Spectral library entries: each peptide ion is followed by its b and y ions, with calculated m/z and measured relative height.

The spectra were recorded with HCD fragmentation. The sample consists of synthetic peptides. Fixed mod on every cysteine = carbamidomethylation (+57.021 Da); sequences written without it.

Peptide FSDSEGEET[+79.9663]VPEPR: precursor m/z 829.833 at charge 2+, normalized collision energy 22
175.119 : 30 y1
272.172 : 230 y2
350.135 : 60 b3
437.167 : 70 b4
498.267 : 999 y4
566.209 : 140 b5
597.336 : 90 y5
712.782 : 100 y12^2
752.273 : 100 b7
756.299 : 40 y13^2
778.349 : 50 y6
881.316 : 130 b8
907.392 : 140 y7
1036.435 : 70 y8
1093.456 : 340 y9
1161.398 : 220 b10
1222.499 : 50 y10
1387.494 : 70 b12

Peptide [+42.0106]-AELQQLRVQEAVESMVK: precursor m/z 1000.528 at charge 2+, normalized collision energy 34
147.113 : 969 y1
243.098 : 659 b2
246.181 : 999 y2
356.182 : 739 b3
377.222 : 360 y3
464.254 : 809 y4
484.240 : 210 b4
490.780 : 60 b8^2
554.809 : 180 b9^2
593.296 : 380 y5
612.299 : 260 b5
619.330 : 899 b10^2
638.340 : 10 y11^2
654.849 : 470 b11^2
692.365 : 130 y6
694.882 : 20 y12^2
704.383 : 160 b12^2
725.383 : 250 b6
758.911 : 20 y13^2
763.402 : 130 y7
768.904 : 20 b13^2
812.420 : 100 b14^2
822.941 : 30 y14^2
879.483 : 100 y15^2
881.484 : 500 b7
892.444 : 60 y8
944.004 : 20 y16^2
980.552 : 330 b8
1020.503 : 50 y9
1108.611 : 290 b9
1119.571 : 50 y10
1237.654 : 360 b10
1275.673 : 40 y11
1308.691 : 450 b11
1388.757 : 40 y12
1407.759 : 260 b12
1516.815 : 40 y13
1536.802 : 280 b13
1623.834 : 120 b14
1754.874 : 120 b15
1853.943 : 50 b16

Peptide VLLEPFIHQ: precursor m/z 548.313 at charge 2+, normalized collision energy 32
147.076 : 60 y1
213.160 : 729 b2
284.135 : 729 y2
321.174 : 190 y5^2
326.244 : 140 b3
397.219 : 150 y3
455.286 : 40 b4
544.288 : 70 y4
641.341 : 999 y5
770.383 : 120 y6
812.492 : 110 b7
883.467 : 430 y7
996.551 : 50 y8

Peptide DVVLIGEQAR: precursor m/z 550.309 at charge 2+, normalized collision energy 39
175.119 : 200 y1
215.103 : 999 b2
246.156 : 50 y2
314.171 : 529 b3
374.215 : 160 y3
427.255 : 50 b4
503.257 : 60 y4
560.279 : 889 y5
673.363 : 739 y6
786.447 : 559 y7
885.515 : 220 y8

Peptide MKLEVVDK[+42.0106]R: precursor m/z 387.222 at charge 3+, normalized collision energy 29
175.119 : 120 y1
230.629 : 10 y3^2
251.638 : 10 b4^2
260.143 : 60 b2
280.164 : 50 y4^2
301.173 : 10 b5^2
345.224 : 939 y2
373.227 : 40 b3
460.251 : 999 y3
502.269 : 130 b4
514.809 : 50 y8^2
559.320 : 380 y4
601.338 : 180 b5
658.388 : 60 y5
787.431 : 50 y6
900.515 : 40 y7

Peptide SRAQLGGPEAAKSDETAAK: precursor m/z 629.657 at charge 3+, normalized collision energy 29
147.113 : 460 y1
218.150 : 350 y2
244.140 : 80 b2
289.187 : 120 y3
307.174 : 10 b6^2
315.178 : 40 b3
335.685 : 70 b7^2
384.212 : 100 b8^2
390.235 : 230 y4
425.219 : 270 y8^2
443.236 : 170 b4
448.733 : 350 b9^2
460.738 : 200 y9^2
484.251 : 280 b10^2
496.256 : 410 y10^2
519.277 : 190 y5
519.770 : 70 b11^2
556.320 : 270 b5
583.817 : 50 b12^2
609.304 : 290 y12^2
613.342 : 300 b6
627.333 : 150 b13^2
634.304 : 170 y6
637.815 : 160 y13^2
666.326 : 120 y14^2
670.363 : 829 b7
684.847 : 270 b14^2
721.336 : 999 y7
722.868 : 60 y15^2
749.368 : 180 b15^2
786.897 : 30 y16^2
799.892 : 120 b16^2
822.415 : 100 y17^2
835.411 : 240 b17^2
849.431 : 470 y8
870.929 : 210 b18^2
896.458 : 519 b9
920.468 : 350 y9
967.496 : 350 b10
991.505 : 210 y10
1038.533 : 549 b11
1120.548 : 60 y11
1166.628 : 30 b12

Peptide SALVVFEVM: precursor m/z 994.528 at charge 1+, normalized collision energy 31
150.058 : 40 y1
159.076 : 60 b2
249.127 : 150 y2
272.160 : 799 b3
371.229 : 999 b4
470.297 : 260 b5
617.366 : 100 b6
746.408 : 160 b7